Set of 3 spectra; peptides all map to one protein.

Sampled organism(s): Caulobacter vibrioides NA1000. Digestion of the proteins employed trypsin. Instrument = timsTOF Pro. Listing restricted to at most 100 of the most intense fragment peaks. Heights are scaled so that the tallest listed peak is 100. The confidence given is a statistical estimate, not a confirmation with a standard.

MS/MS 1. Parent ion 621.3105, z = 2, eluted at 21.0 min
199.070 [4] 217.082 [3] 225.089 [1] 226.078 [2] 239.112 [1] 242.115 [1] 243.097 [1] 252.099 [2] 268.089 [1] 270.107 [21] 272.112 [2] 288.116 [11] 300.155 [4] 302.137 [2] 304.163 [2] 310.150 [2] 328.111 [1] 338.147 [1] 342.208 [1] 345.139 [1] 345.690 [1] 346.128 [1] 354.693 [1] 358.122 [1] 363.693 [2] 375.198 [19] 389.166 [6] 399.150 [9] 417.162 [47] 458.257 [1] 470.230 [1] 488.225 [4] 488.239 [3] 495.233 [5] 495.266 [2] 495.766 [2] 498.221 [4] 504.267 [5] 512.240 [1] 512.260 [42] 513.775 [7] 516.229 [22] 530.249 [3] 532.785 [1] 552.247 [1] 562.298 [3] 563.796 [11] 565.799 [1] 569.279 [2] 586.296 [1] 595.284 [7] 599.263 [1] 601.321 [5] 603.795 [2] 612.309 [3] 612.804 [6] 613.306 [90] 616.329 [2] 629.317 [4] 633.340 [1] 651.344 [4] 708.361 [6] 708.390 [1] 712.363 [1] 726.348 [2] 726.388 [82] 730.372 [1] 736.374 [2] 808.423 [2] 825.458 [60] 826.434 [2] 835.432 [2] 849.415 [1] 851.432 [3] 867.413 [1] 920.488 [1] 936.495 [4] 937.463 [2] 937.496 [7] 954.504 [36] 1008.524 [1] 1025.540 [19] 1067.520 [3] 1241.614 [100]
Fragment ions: 1241.614 -> precursor | 613.306 -> y5 | 726.388 -> y6 | 825.458 -> y7 | 417.162 -> b4 | 512.260 -> y4 | 954.504 -> y8 | 516.229 -> b5 | 270.107 -> b3-H2O | 1025.540 -> y9 | 375.198 -> y3 | 563.796 -> y10 2+ | 288.116 -> b3 | 399.150 -> b4-H2O | 595.284 -> y5-H2O | 389.166 -> a4 | 612.804 -> precursor-NH3 2+ | 504.267 -> y9-H2O 2+ | 601.321 -> a6 | 495.233 -> y4-NH3 | 498.221 -> b5-H2O | 936.495 -> y8-H2O | 629.317 -> b6 | 300.155 -> internal-AEV | 199.070 -> b2-H2O | 1067.520 -> b10 | 488.239 -> a5 | 612.309 -> precursor-H2O 2+ | 217.082 -> b2 | 302.137 -> internal-TAE | 937.463 -> y8-NH3 | 808.423 -> y7-NH3 | 363.693 -> y6 2+ | 304.163 -> y2 | 310.150 -> internal-THA | 849.415 -> b8-H2O | 730.372 -> b7 | 708.390 -> y6-H2O | 712.363 -> b7-H2O | 1008.524 -> y9-NH3 | 354.693 -> y6-H2O 2+ | 867.413 -> b8 | 338.147 -> internal-HAE | 239.112 -> internal-TH
Suggested sequence: DTAEVITHAER
Reliability: 0.99
Other contenders: n/a

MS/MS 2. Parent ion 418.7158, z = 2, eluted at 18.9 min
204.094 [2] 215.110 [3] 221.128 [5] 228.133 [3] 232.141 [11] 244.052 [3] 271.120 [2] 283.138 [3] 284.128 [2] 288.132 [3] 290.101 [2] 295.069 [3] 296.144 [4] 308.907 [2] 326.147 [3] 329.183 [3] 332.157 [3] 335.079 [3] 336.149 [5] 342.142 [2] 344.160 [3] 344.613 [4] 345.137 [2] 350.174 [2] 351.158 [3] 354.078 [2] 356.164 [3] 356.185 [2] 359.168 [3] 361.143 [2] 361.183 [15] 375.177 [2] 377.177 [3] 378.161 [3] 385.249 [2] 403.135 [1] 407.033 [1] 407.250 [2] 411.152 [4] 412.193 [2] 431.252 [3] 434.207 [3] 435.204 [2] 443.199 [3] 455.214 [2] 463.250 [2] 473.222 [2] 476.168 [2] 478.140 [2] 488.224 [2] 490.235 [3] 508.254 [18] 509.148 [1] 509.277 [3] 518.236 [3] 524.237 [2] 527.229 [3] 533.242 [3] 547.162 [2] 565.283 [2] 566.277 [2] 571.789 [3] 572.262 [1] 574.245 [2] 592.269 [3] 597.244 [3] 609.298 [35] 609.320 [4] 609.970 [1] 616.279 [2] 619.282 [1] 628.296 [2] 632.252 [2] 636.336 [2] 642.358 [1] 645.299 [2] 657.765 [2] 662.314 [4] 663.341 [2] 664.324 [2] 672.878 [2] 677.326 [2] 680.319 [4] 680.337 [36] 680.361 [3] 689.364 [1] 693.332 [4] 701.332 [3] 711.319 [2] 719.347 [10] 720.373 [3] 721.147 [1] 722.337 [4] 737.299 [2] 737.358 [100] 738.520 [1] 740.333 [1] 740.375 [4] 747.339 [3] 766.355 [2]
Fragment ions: 737.358 -> y7 | 680.337 -> y6 | 609.298 -> y5 | 508.254 -> y4 | 361.183 -> y3 | 232.141 -> y2 | 719.347 -> y7-H2O | 662.314 -> b7 | 329.183 -> b4 | 592.269 -> y5-NH3 | 228.133 -> b3 | 344.160 -> y3-NH3 | 332.157 -> y6-NH3 2+
Suggested sequence: VGATFEGR
Reliability: 0.99
Other contenders: n/a

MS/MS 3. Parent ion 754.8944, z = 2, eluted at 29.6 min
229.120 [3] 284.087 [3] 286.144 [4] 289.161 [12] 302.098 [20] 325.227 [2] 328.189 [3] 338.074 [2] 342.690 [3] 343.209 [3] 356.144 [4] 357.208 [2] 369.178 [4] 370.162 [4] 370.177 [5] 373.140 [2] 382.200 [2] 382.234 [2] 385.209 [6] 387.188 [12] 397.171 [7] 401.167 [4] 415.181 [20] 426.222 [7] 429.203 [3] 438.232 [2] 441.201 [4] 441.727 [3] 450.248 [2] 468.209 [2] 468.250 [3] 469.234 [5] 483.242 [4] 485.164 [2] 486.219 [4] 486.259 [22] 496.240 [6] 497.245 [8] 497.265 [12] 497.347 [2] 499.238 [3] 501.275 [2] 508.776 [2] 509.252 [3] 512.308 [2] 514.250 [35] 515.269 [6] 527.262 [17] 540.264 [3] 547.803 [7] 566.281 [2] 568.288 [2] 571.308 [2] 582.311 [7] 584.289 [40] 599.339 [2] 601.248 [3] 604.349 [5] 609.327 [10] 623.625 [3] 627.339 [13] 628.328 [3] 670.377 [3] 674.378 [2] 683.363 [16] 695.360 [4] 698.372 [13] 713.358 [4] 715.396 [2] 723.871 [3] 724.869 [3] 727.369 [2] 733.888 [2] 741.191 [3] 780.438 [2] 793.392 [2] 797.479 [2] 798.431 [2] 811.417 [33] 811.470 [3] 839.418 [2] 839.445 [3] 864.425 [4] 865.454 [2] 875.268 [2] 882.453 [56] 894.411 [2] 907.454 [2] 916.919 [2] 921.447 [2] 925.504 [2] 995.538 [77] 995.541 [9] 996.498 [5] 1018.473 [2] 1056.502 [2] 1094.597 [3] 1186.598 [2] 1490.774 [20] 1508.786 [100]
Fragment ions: 1508.786 -> precursor | 995.538 -> y10 | 882.453 -> y9 | 584.289 -> y6 | 514.250 -> b5 | 811.417 -> y8 | 486.259 -> a5 | 415.181 -> b4 | 302.098 -> b3 | 527.262 -> y5 | 683.363 -> y7 | 627.339 -> b6 | 698.372 -> b7 | 387.188 -> a4 | 289.161 -> y3 | 609.327 -> b6-H2O | 426.222 -> y4 | 397.171 -> b4-H2O | 547.803 -> y11 2+ | 385.209 -> internal-GDLV | 496.240 -> b5-H2O | 604.349 -> y12 2+ | 229.120 -> internal-DL | 1094.597 -> y11 | 509.252 -> y5-H2O | 441.727 -> y9 2+ | 670.377 -> a7 | 284.087 -> b3-H2O | 328.189 -> internal-DLV | 599.339 -> a6 | 566.281 -> y6-H2O | 925.504 -> b9
Suggested sequence: EGDLVLAQVGTHGGR
Reliability: 0.99
Other contenders: n/a

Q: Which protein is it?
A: Ribonuclease R (rnr, A0A0H3CAS2).

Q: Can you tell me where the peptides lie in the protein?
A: EGDLVLAQVGTHGGR (194-208), DTAEVITHAER (607-617), VGATFEGR (639-646).

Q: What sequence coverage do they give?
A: covered=34; length=760 residues; coverage=4%